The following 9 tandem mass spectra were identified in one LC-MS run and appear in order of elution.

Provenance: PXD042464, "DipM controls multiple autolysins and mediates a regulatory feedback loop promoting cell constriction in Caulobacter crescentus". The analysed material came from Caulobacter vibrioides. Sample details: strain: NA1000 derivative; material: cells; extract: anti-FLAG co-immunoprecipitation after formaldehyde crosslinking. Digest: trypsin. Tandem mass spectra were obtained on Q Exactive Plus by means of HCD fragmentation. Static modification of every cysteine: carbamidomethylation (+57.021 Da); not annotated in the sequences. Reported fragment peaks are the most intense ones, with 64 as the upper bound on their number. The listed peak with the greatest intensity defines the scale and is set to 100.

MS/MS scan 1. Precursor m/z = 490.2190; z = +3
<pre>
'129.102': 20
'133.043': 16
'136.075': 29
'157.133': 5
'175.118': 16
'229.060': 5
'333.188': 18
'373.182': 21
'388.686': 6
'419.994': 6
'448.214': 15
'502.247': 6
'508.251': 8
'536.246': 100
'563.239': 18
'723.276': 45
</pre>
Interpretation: RSEYPICDDASR
How sure: firm, 99%
Share of listed intensity explained: 86%; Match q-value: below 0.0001
Annotated peaks: y1 at 175.118 | y3 at 333.188 | y4 at 448.214 | y5 at 563.239 | y6 at 723.276 | b3 at 373.182 | b4 at 536.246 | a4 at 508.251 | imm(C(cam)) at 133.043 | imm(Y) at 136.075

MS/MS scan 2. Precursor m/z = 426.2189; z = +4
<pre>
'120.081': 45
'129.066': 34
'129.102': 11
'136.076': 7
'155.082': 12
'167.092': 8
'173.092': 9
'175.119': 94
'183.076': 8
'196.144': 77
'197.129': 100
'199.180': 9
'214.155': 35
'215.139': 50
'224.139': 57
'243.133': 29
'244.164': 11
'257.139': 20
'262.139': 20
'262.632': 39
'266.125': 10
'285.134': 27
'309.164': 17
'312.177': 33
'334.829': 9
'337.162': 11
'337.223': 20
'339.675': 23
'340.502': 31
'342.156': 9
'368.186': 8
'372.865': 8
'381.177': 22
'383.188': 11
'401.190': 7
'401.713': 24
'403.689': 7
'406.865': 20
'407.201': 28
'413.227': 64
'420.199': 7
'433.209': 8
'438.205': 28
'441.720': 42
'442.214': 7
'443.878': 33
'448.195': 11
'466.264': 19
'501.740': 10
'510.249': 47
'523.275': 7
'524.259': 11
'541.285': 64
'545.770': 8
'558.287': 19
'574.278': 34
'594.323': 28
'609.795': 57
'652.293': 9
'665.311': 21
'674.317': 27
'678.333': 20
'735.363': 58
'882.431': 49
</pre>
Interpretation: QLLEAGAHFGHQTHR
How sure: firm, 99%
Share of listed intensity explained: 73%; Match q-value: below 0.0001
Annotated peaks: y1 at 175.119 | y2 at 312.177 | y3 at 413.227 | y4 at 541.285 | y5++ at 339.675 | y6 at 735.363 | y6++ at 368.186 | y7 at 882.431 | y7++ at 441.720 | y8++ at 510.249 | y8+++ at 340.502 | y9++ at 545.770 | y10++ at 574.278 | y10+++ at 383.188 | y11++ at 609.795 | y11+++ at 406.865 | y12++ at 674.317 | y4-H2O at 523.275 | y4-NH3 at 524.259 | y4-H2O++ at 262.139 | y4-NH3++ at 262.632 | y7-NH3++ at 433.209 | y8-NH3++ at 501.740 | y12-H2O++ at 665.311 | b2-H2O at 224.139 | b3-H2O at 337.223 | b4-H2O at 466.264 | b6-H2O at 594.323 | b8-H2O++ at 401.713 | a2 at 214.155 | int AG at 129.066 | int LE-CO at 215.139 | int LE at 243.133 | int HF-CO at 257.139 | int HQ at 266.125 | int HF at 285.134 | int AGAH at 337.162 | int HFG at 342.156 | imm(F) at 120.081 | y11+++ isotope at 407.201

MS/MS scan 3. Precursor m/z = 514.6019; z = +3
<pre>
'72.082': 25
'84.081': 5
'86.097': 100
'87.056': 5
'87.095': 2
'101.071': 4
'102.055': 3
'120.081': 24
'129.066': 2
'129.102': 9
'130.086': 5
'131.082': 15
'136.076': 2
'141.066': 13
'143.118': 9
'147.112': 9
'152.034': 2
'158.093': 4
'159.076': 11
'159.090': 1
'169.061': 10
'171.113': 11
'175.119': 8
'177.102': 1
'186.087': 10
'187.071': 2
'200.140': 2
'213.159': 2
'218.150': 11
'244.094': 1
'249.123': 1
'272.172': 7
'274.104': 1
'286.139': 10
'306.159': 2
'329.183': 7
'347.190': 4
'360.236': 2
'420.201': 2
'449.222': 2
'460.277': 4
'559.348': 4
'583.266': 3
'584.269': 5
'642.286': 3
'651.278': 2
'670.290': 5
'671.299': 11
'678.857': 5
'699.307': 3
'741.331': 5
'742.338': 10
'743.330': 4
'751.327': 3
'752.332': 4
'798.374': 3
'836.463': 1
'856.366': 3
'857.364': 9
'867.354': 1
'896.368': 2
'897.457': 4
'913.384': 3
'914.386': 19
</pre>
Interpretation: ANPDRSADGVVIEAK
How sure: good, 90%
Share of listed intensity explained: 59%; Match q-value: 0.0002
Annotated peaks: y1 at 147.112 | y2 at 218.150 | y3 at 347.190 | y4 at 460.277 | y5 at 559.348 | y13++ at 678.857 | b2 at 186.087 | y1-H2O at 129.102 | y1-NH3 at 130.086 | y2-H2O at 200.140 | y3-H2O at 329.183 | b2-NH3 at 169.061 | b9-NH3 at 867.354 | a2 at 158.093 | int SA-CO at 131.082 | int SA-H2O at 141.066 | int SA at 159.076 | int AD at 187.071 | int VI at 213.159 | int ADG at 244.094 | int SAD at 274.104 | int PDRSAD at 642.286 | imm(V) at 72.082 | imm(K-NH3) at 84.081 | imm(L/I) at 86.097 | imm(N) at 87.056 | imm(E) at 102.055
Probably mixed in: LGDASYNMR (2+), giving b2 at 171.113 | y1 at 175.119 | b3 at 286.139 | y2 at 306.159 | y3 at 420.201 | y4 at 583.266 | y6 at 741.331 | y7 at 856.366 | y8 at 913.384

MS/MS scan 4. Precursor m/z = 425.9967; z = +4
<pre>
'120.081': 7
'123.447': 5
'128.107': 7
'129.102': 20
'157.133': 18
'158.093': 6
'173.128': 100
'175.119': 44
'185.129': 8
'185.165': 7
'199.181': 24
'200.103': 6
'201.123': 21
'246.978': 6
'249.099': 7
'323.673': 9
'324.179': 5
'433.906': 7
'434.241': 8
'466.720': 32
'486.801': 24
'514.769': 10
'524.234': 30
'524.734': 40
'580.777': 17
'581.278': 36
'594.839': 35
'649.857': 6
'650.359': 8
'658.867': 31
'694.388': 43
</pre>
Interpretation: TVIAQTDTKVEALRR
How sure: good, 90%
Share of listed intensity explained: 56%; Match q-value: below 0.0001
Annotated peaks: y1 at 175.119 | y8++ at 486.801 | y10++ at 594.839 | y11++ at 658.867 | y12++ at 694.388 | b2 at 201.123 | y1-NH3 at 158.093 | y11-H2O++ at 649.857 | y11-NH3++ at 650.359 | a2 at 173.128 | int IA-CO at 157.133 | int IA at 185.129 | int AQ at 200.103

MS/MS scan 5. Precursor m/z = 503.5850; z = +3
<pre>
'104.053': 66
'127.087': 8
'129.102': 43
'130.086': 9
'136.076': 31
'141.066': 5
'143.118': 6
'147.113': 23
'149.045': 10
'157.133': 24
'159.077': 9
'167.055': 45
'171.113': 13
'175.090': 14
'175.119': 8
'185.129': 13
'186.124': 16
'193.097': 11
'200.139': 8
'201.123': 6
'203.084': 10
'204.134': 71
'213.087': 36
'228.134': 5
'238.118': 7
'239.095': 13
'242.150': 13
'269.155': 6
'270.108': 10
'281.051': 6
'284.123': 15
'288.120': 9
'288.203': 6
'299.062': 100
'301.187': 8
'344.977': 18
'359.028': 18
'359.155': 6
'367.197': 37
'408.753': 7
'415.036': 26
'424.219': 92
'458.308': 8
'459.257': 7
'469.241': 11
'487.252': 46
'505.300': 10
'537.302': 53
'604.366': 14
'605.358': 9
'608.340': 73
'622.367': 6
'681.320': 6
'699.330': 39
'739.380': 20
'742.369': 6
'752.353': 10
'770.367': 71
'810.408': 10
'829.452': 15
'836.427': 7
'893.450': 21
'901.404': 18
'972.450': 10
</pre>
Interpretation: KATGEPDAMAIGYGK
How sure: firm, 99%
Share of listed intensity explained: 71%; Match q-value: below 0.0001
Annotated peaks: y1 at 147.113 | y2 at 204.134 | y3 at 367.197 | y4 at 424.219 | y5 at 537.302 | y5++ at 269.155 | y6 at 608.340 | y7 at 739.380 | b2 at 200.139 | b3 at 301.187 | b5 at 487.252 | b7 at 699.330 | b8 at 770.367 | b9 at 901.404 | b10 at 972.450 | y1-H2O at 129.102 | y1-NH3 at 130.086 | y2-H2O at 186.124 | b5-H2O at 469.241 | b7-H2O at 681.320 | b8-H2O at 752.353 | a5 at 459.257 | a8 at 742.369 | int TG-H2O at 141.066 | int IG-CO at 143.118 | int AI-CO at 157.133 | int TG at 159.077 | int IG at 171.113 | int AM-CO at 175.090 | int AI at 185.129 | int AM at 203.084 | int PD at 213.087 | int AIG at 242.150 | int TGE-H2O at 270.108 | int GEP at 284.123 | int TGE at 288.120 | int ATGE at 359.155 | imm(M) at 104.053 | imm(Y) at 136.076

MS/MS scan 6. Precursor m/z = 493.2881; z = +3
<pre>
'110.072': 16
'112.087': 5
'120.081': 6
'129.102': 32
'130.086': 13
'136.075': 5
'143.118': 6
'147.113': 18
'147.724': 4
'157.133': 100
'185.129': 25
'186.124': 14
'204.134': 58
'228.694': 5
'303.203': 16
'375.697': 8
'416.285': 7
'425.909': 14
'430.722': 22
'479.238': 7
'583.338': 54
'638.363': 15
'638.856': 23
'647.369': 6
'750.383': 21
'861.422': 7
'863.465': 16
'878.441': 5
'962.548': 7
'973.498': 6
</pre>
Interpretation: AIQPNRPVADIVGK
How sure: good, 90%
Share of listed intensity explained: 71%; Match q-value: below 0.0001
Annotated peaks: y1 at 147.113 | y2 at 204.134 | y3 at 303.203 | y4 at 416.285 | y11++ at 583.338 | y12++ at 647.369 | b2 at 185.129 | y1-H2O at 129.102 | y1-NH3 at 130.086 | y2-H2O at 186.124 | y12-H2O++ at 638.363 | y12-NH3++ at 638.856 | a2 at 157.133 | imm(R-NH3) at 112.087

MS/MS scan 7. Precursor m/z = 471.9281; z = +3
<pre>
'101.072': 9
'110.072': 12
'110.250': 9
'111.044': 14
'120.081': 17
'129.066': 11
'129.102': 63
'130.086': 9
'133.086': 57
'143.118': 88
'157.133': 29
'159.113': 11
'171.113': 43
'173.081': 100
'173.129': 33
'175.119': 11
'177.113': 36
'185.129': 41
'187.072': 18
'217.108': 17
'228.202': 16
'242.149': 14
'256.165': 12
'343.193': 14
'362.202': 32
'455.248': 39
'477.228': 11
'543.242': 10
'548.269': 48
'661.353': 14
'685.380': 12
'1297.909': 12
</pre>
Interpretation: AVALAAQQIADGSAK
How sure: good, 90%
Share of listed intensity explained: 40%; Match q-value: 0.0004
Annotated peaks: y4 at 362.202 | y5 at 477.228 | y6 at 548.269 | y7 at 661.353 | b2 at 171.113 | b3 at 242.149 | y1-H2O at 129.102 | y1-NH3 at 130.086 | a2 at 143.118 | int ALA at 256.165 | imm(Q) at 101.072

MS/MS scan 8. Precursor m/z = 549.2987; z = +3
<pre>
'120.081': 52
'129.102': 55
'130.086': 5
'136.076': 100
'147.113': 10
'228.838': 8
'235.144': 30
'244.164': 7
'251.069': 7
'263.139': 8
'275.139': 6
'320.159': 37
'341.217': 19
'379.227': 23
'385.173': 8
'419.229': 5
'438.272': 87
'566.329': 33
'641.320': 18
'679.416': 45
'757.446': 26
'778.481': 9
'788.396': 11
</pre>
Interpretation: KAAPASDFTPSAEIIK
How sure: good, 90%
Share of listed intensity explained: 34%; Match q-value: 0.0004
Annotated peaks: y1 at 147.113 | y7 at 757.446 | y7++ at 379.227 | b7 at 641.320 | b8 at 788.396 | y1-H2O at 129.102 | y1-NH3 at 130.086 | int PSAE at 385.173 | imm(F) at 120.081
Probably mixed in: GVYVLGAPPPK (2+), giving y2 at 244.164 | b3 at 320.159 | y3 at 341.217 | b4 at 419.229 | y4 at 438.272 | y6 at 566.329 | y7 at 679.416 | y8 at 778.481

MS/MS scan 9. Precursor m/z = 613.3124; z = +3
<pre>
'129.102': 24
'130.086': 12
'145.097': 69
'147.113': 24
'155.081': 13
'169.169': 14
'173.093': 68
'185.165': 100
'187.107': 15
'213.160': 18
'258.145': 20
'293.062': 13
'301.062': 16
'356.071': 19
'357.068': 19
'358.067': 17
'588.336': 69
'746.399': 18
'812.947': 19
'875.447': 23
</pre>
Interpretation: ATSDFLGVTAESAGAAIEK
How sure: good, 90%
Share of listed intensity explained: 58%; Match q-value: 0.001
Annotated peaks: y1 at 147.113 | y6 at 588.336 | y8 at 746.399 | y9 at 875.447 | b2 at 173.093 | y1-H2O at 129.102 | y1-NH3 at 130.086 | y2-H2O at 258.145 | b2-H2O at 155.081 | a2 at 145.097